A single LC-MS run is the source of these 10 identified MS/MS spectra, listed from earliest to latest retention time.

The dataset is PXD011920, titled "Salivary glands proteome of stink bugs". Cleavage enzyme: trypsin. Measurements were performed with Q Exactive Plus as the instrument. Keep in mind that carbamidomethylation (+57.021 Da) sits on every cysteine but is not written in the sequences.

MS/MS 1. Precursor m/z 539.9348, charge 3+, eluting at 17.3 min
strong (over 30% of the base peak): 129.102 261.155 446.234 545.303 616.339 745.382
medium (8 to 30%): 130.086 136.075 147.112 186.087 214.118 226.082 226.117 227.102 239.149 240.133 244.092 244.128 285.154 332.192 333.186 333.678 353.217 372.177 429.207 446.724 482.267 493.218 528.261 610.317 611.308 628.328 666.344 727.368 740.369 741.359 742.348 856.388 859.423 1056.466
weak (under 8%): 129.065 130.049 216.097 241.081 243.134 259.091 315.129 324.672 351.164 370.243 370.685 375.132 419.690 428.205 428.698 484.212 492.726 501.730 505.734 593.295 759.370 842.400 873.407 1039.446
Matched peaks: 147.112 y1, 261.155 y2, 332.192 y3, 446.234 y4, 545.303 y5, 616.339 y6, 745.382 y7, 859.423 y8, 370.243 b3, 628.328 b5, 759.370 b6, 873.407 b7, 501.730 b8++, 129.102 y1-H2O, 130.086 y1-NH3, 244.128 y2-NH3, 429.207 y4-NH3, 727.368 y7-H2O, 842.400 y8-NH3, 239.149 b2-H2O, 240.133 b2-NH3, 353.217 b3-NH3, 610.317 b5-H2O, 741.359 b6-H2O, 742.348 b6-NH3, 856.388 b7-NH3, 428.205 b7-H2O++, 428.698 b7-NH3++, 492.726 b8-H2O++, 493.218 b8-NH3++, 1056.466 b9-NH3, 186.087 int(NA), 214.118 int(VN), 216.097 int(NE-CO), 226.082 int(NE-H2O), 241.081 int(EE-H2O), 243.134 int(IE), 244.092 int(NE), 259.091 int(EE), 285.154 int(AVN), 315.129 int(NEA), 372.177 int(IEE), 375.132 int(EMN)
Putative peptide: QKIEEMNEAVNANK
Certainty: 99%
Not ruled out: none
Formula: C66H112N20O25S; Monoisotopic mass: 1616.7828 Da; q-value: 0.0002; Observed mass: 1616.783 Da

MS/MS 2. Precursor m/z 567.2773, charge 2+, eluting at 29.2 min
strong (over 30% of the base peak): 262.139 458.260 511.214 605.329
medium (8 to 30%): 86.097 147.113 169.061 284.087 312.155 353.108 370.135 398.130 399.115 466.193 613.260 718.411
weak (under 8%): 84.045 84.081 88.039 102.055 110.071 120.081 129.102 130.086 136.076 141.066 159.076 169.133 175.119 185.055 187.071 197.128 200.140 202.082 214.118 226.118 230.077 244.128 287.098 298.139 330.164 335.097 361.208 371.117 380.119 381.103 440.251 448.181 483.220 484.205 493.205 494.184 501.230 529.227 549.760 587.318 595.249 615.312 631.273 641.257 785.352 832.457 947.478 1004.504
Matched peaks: 147.113 y1, 262.139 y2, 361.208 y3, 458.260 y4, 605.329 y5, 718.411 y6, 832.457 y7, 947.478 y8, 1004.504 y9, 187.071 b2, 529.227 b5, 129.102 y1-H2O, 130.086 y1-NH3, 244.128 y2-H2O, 440.251 y4-H2O, 587.318 y5-H2O, 169.061 b2-H2O, 284.087 b3-H2O, 398.130 b4-H2O, 399.115 b4-NH3, 511.214 b5-H2O, 102.055 a1, 159.076 a2, 501.230 a5, 169.133 int(PV-CO), 197.128 int(PV), 202.082 int(DN-CO), 230.077 int(DN), 287.098 int(GDN), 312.155 int(PVD), 84.045 immonium E-H2O, 84.081 immonium K-NH3, 86.097 immonium L/I, 88.039 immonium D, 120.081 immonium F
Putative peptide: EGDNLFPVDK
Certainty: 99%
Not ruled out: none
Formula: C50H76N12O18; Monoisotopic mass: 1132.5401 Da; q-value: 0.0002; Observed mass: 1132.540 Da

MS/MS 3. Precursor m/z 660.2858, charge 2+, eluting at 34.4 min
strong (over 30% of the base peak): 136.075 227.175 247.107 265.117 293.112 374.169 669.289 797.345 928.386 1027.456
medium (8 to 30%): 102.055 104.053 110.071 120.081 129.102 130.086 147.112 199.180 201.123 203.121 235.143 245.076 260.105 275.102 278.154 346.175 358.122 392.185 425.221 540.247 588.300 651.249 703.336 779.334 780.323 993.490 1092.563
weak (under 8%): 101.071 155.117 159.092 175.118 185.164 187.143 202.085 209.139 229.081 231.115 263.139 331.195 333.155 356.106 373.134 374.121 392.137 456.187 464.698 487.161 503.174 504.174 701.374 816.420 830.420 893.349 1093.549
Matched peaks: 147.112 y1, 278.154 y2, 425.221 y3, 540.247 y4, 669.289 y5, 797.345 y6, 928.386 y7, 464.698 y7++, 1027.456 y8, 293.112 b2, 780.323 b6, 129.102 y1-H2O, 130.086 y1-NH3, 779.334 y6-H2O, 456.187 y7-NH3++, 275.102 b2-H2O, 374.169 b3-H2O, 102.055 a1, 265.117 a2, 203.121 int(VM-CO), 231.115 int(VM), 235.143 int(YV-CO), 245.076 int(ED), 260.105 int(MQ), 263.139 int(YV), 373.134 int(QED), 504.174 int(MQED), 101.071 immonium Q, 104.053 immonium M, 120.081 immonium F, 136.075 immonium Y
Putative peptide: EYVMQEDFMK
Certainty: 99%
Not ruled out: none
Formula: C58H86N12O19S2; Monoisotopic mass: 1318.5574 Da; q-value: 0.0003; Observed mass: 1318.557 Da

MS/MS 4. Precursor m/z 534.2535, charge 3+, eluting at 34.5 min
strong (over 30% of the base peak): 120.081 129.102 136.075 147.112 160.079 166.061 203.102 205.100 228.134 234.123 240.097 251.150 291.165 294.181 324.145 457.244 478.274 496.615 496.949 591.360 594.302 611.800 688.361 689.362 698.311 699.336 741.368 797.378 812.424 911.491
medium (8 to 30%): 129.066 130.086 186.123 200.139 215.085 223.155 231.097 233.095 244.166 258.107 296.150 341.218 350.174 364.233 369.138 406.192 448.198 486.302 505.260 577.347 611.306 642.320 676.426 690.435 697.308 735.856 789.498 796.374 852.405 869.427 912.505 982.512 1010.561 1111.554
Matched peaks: 147.112 y1, 294.181 y2, 457.244 y3, 594.302 y4, 741.368 y5, 869.427 y6, 982.512 y7, 1111.554 y8, 233.095 b2, 129.102 y1-H2O, 130.086 y1-NH3, 852.405 y6-NH3, 611.306 y9-H2O++, 611.800 y9-NH3++, 215.085 b2-H2O, 205.100 a2, 448.198 int(FHY), 120.081 immonium F, 136.075 immonium Y
Putative peptide: MTEQELQFHYFK
Certainty: 99%
Not ruled out: none
Formula: C74H105N17O21S; Monoisotopic mass: 1599.7392 Da; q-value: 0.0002; Observed mass: 1599.739 Da
Looks chimeric with: HWPFEVISDGGKPK [z=3] - 244.166 y2, 324.145 b2, 486.302 y5, 688.361 y7, 697.308 b5, 796.374 b6

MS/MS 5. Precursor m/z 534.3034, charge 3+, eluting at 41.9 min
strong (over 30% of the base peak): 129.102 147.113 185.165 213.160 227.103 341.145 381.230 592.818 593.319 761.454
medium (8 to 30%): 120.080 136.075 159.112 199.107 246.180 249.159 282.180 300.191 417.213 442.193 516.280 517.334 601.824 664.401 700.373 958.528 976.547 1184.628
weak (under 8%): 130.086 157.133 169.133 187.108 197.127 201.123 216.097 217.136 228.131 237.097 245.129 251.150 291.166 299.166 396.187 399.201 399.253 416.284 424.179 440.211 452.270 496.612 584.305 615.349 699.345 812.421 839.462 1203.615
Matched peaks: 147.113 y1, 246.180 y2, 416.284 y4, 517.334 y5, 664.401 y6, 761.454 y7, 381.230 y7++, 976.547 y9, 601.824 y11++, 213.160 b2, 300.191 b3, 129.102 y1-H2O, 130.086 y1-NH3, 958.528 y9-H2O, 1184.628 y11-H2O, 592.818 y11-H2O++, 282.180 b3-H2O, 185.165 a2, 159.112 int(SV-CO), 169.133 int(VP-CO), 187.108 int(SV), 197.127 int(VP), 199.107 int(TP), 201.123 int(LS), 216.097 int(NT), 227.103 int(PE), 245.129 int(PF), 341.145 int(PEN), 417.213 int(PFTA), 440.211 int(VPEN), 442.193 int(PENT), 516.280 int(PFTAV), 615.349 int(PFTAVV), 120.080 immonium F, 593.319 y11-H2O++ M+1
Putative peptide: VLSVPENTPFTAVVK
Certainty: 99%
Not ruled out: none
Formula: C74H121N17O22; Monoisotopic mass: 1599.8872 Da; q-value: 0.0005; Observed mass: 1599.888 Da

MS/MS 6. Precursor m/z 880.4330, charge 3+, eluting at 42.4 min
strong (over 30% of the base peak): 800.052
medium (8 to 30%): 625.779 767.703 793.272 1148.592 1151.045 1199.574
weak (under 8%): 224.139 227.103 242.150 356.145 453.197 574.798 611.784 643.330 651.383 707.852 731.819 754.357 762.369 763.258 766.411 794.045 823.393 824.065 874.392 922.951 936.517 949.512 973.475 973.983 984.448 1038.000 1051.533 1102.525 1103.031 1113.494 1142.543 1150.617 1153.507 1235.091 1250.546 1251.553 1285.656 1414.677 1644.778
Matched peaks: 651.383 y5, 766.411 y6, 936.517 y8, 1051.533 y9, 1148.592 y10, 574.798 y10++, 1285.656 y11, 643.330 y11++, 1414.677 y12, 707.852 y12++, 1644.778 y14, 922.951 y16++, 973.475 y17++, 1038.000 y18++, 1102.525 y19++, 1151.045 y20++, 1199.574 y21++, 800.052 y21+++, 1235.091 y22++, 242.150 b3, 224.139 b3-H2O, 1142.543 b22-H2O++, 227.103 int(PE), 356.145 int(PEE), 453.197 int(PPEE), 973.983 y17++ M+1, 1103.031 y19++ M+1
Putative peptide: GIAPPEETSITEEHPDGLDLSLYR
Certainty: 99%
Not ruled out: none
Formula: C115H179N29O42; Monoisotopic mass: 2638.2762 Da; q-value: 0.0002; Observed mass: 2638.277 Da

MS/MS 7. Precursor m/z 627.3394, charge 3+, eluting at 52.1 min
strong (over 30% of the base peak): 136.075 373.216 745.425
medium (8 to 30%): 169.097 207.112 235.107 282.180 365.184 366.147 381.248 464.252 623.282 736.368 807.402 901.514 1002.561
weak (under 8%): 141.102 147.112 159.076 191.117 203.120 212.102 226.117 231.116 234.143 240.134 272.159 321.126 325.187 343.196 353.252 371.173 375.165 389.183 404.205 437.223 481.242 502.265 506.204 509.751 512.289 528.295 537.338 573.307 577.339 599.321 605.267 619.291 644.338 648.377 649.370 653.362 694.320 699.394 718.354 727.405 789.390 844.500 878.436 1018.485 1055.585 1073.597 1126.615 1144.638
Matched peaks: 147.112 y1, 234.143 y2, 365.184 y3, 464.252 y4, 577.339 y5, 648.377 y6, 745.425 y7, 373.216 y7++, 844.500 y8, 901.514 y9, 1002.561 y10, 1073.597 y11, 1144.638 y12, 235.107 b2, 366.147 b3, 623.282 b6, 736.368 b7, 807.402 b8, 878.436 b9, 1055.585 y11-H2O, 528.295 y11-H2O++, 1126.615 y12-H2O, 699.394 y15-H2O++, 605.267 b6-H2O, 718.354 b7-H2O, 789.390 b8-H2O, 207.112 a2, 141.102 int(PA-CO), 159.076 int(SA), 169.097 int(PA), 203.120 int(MV-CO), 231.116 int(MV), 272.159 int(SAI), 282.180 int(PAL), 325.187 int(GVPA), 343.196 int(SAIA), 381.248 int(VPAL), 389.183 int(AMVS), 512.289 int(PALVM), 599.321 int(PALVMS), 136.075 immonium Y
Putative peptide: YAMVSAIAATGVPALVMSK
Certainty: 99%
Not ruled out: none
Formula: C84H142N20O24S2; Monoisotopic mass: 1878.9947 Da; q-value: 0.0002; Observed mass: 1878.996 Da

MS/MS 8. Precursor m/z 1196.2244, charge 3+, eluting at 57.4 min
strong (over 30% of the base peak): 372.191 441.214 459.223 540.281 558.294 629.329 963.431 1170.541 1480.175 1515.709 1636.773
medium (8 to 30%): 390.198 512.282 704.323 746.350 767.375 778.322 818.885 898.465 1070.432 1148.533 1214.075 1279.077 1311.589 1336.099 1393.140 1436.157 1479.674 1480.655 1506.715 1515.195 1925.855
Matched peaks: 390.198 y4, 778.322 y8, 1070.432 y10, 1311.589 y12, 1636.773 y15, 818.885 y15++, 1925.855 y18, 963.431 y18++, 1170.541 y22++, 1214.075 y23++, 1336.099 y25++, 1436.157 y27++, 1479.674 y28++, 1515.195 y29++, 372.191 b3, 459.223 b4, 558.294 b5, 629.329 b6, 441.214 b4-H2O, 540.281 b5-H2O, 898.465 b9-H2O
Putative peptide: (pyro)-QFISVASSIDESPFGISSDPEVLKEYGSEDGEGK
Certainty: 90%
Not ruled out: none
Formula: C157H236N36O60; Monoisotopic mass: 3585.6522 Da; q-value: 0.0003; Observed mass: 3585.651 Da

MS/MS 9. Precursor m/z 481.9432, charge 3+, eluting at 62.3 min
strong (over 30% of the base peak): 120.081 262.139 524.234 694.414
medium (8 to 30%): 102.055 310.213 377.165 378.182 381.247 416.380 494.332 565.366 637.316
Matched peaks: 262.139 y2, 377.165 y3, 524.234 y4, 637.316 y5, 381.247 b4, 494.332 b5, 565.366 b6, 694.414 b7, 310.213 int(PLV), 102.055 immonium E, 120.081 immonium F
Putative peptide: APLVLAELLFDDK
Certainty: 99%
Not ruled out: none
Formula: C68H110N14O20; Monoisotopic mass: 1442.8021 Da; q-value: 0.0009; Observed mass: 1442.808 Da

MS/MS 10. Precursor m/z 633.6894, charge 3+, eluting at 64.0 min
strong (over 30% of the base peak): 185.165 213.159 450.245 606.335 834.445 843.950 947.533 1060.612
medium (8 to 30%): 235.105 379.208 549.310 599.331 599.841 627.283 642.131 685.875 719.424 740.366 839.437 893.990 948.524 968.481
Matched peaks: 379.208 y3, 450.245 y4, 549.310 y5, 606.335 y6, 719.424 y7, 834.445 y8, 843.950 y15++, 213.159 b2, 948.524 b8-H2O, 185.165 a2
Putative peptide: IVEFLNHLVDIGVAGFR
Certainty: 90%
Not ruled out: none
Formula: C89H139N23O23; Monoisotopic mass: 1898.0414 Da; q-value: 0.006; Observed mass: 1898.046 Da